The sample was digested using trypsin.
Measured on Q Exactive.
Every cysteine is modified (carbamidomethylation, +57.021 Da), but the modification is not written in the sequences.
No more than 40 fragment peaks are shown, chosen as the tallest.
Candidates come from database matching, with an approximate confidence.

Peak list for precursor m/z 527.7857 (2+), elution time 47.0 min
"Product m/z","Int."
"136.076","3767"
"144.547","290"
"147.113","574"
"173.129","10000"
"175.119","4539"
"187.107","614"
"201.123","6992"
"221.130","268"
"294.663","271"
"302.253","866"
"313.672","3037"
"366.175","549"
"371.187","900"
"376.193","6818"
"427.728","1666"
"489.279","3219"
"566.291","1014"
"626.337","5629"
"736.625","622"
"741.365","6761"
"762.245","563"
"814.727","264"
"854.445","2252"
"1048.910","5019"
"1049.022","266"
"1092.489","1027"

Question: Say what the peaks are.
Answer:
y1 +R: 175.119
y4 +GSG: 376.193
y5 +I: 489.279
y6 +H: 626.337
y6++: 313.672
y7 +D: 741.365
y7++: 371.187
y8 +I: 854.445
y8++: 427.728
b2 +SL: 201.123
b5 +IDH: 566.291
a2: 173.129
IDH internal: 366.175

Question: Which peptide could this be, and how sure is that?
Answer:
1. SLIDHIGSGR (prob. 99%)

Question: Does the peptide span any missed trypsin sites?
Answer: No site was missed.

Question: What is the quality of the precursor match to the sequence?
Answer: The theoretical value, m/z 527.7856, yields a relative error of +0.1 ppm.

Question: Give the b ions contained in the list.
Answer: b2 and b5.